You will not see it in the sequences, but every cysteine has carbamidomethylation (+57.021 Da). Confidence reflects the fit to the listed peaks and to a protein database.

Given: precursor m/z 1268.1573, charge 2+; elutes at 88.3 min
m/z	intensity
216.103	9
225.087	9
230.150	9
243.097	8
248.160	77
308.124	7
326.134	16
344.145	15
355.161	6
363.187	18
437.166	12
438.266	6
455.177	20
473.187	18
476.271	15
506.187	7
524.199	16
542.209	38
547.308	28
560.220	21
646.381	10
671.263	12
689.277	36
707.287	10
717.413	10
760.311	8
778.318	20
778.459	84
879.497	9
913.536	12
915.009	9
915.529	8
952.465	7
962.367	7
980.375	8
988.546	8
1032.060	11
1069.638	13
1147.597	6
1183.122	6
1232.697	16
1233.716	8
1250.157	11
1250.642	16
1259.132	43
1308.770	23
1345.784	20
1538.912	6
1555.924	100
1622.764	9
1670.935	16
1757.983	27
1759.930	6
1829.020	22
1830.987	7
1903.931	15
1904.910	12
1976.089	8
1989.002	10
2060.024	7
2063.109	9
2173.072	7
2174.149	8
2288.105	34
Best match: (+42.01)-EATESFASDPILYRPVAVALDTK (confidence 90%)
Calculated monoisotopic mass: 2534.2904 Da
Precursor error: +3.8 ppm
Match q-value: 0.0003
Organism: Mus musculus
Identified fragments:
225.09,b2-H2O
230.15,y2-H2O
243.10,b2
248.16,y2
326.13,b3-H2O
344.15,b3
363.19,y3
455.18,b4-H2O
473.19,b4
476.27,y4
542.21,b5-H2O
547.31,y5
560.22,b5
646.38,y6
689.28,b6-H2O
707.29,b6
717.41,y7
760.31,b7-H2O
778.32,b7
778.46,y14 2+
879.50,y16 2+
913.54,y9
915.01,y17 2+
962.37,b9-H2O
980.38,b9
988.55,y18 2+
1032.06,y19 2+
1069.64,y10
1232.70,y11
1259.13,precursor-H2O 2+
1345.78,y12
1538.91,y14-NH3
1555.92,y14
1622.76,b14
1670.94,y15
1757.98,y16
1829.02,y17
1976.09,y18
1989.00,b18
2060.02,b19
2063.11,y19
2174.15,y20-H2O

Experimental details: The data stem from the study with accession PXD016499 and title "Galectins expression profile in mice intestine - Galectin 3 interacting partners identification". The sample analysed here came from Mus musculus. Experimental condition: strain: C57BL/6; material: jejunum enterocytes. The protease used was trypsin. The experiment used HCD for fragmentation.